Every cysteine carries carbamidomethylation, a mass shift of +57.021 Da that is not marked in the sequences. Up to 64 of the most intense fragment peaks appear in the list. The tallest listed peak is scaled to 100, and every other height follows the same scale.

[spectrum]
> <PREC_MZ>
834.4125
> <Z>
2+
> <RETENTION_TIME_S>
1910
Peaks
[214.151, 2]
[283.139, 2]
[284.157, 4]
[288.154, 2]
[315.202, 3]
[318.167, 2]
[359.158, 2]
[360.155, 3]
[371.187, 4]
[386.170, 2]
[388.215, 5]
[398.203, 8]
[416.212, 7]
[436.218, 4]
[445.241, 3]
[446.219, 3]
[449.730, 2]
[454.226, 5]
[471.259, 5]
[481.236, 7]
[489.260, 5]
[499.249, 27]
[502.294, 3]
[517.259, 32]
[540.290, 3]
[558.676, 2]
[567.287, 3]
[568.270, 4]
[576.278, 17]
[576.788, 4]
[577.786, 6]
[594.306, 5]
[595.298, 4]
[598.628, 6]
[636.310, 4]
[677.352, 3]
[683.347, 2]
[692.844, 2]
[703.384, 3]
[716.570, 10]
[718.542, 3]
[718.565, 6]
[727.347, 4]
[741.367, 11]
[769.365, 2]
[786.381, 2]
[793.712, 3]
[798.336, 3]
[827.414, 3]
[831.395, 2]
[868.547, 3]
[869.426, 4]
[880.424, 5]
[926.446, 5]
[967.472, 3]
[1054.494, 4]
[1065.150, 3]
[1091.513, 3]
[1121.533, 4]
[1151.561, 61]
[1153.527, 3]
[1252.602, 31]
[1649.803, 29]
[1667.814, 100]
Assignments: y6+ = 594.306, y7+ = 741.367, y8+ = 869.426, y9+ = 926.446, y10+ = 1054.494, y11+ = 1151.561, y11++ = 576.278, y12+ = 1252.602, y13++ = 683.347, b5+ = 416.212, b6+ = 517.259, b5-H2O+ = 398.203, b6-H2O+ = 499.249, prec+ = 1667.814, internal-PQG = 283.139, internal-SSL = 288.154
Sequence: AGSSLTPQGQFGGFSAR
Reliability: very high
PTMs: none; Intensity explained: 61%; Bonds covered: 8 of 16; Taxon: Caulobacter vibrioides; Cleavage: one end was not made by the enzyme; Residues whose order the peaks leave open: A1-S4, G12-R17

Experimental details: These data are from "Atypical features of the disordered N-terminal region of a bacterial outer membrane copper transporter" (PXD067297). Sample species: Caulobacter vibrioides NA1000. Experimental condition: strain: NA1000; medium: PYE. Digest: trypsin. What were the spectra measured on? timsTOF Pro.